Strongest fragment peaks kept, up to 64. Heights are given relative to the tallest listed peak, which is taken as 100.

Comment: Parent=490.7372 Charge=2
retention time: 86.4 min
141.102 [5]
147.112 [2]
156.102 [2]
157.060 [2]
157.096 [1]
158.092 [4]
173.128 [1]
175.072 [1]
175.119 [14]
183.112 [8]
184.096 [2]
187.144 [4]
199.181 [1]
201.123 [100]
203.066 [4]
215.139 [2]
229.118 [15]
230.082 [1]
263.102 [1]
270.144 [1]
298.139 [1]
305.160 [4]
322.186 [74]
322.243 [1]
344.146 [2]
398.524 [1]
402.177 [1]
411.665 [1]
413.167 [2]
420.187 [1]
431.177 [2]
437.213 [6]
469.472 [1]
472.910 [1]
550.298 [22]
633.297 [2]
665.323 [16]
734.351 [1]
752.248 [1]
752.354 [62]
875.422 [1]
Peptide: DLSDLDFR (confidence 70%) / EVSDLDFR (confidence 20%)
Peak assignments (top candidate): 158.092 (y1-NH3), 175.072 (internal SD-CO), 175.119 (y1), 201.123 (a2), 203.066 (internal SD), 229.118 (b2), 263.102 (internal DF), 298.139 (b3-H2O), 305.160 (y2-NH3), 322.186 (y2), 344.146 (internal DLD), 413.167 (b4-H2O), 420.187 (y3-NH3), 431.177 (b4), 437.213 (y3), 550.298 (y4), 665.323 (y5), 734.351 (y6-H2O), 752.354 (y6)

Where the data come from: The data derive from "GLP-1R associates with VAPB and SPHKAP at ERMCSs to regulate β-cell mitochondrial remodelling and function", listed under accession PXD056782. This one is from Rattus norvegicus. The study asks how the activated GLP-1 receptor in pancreatic beta cells links to mitochondrial remodelling. Anti-FLAG co-immunoprecipitates from rat INS-1 832/3 cells stably expressing SNAP/FLAG-tagged human GLP-1R were analysed by label-free LC-MS/MS to define receptor interactors under vehicle versus brief agonist stimulation. Sample details: material: beta cell line (insulinoma cells); extract: anti-FLAG co-immunoprecipitate, on-bead tryptic digest. Cleaved with trypsin. Note that the data were acquired on Q Exactive with HCD fragmentation.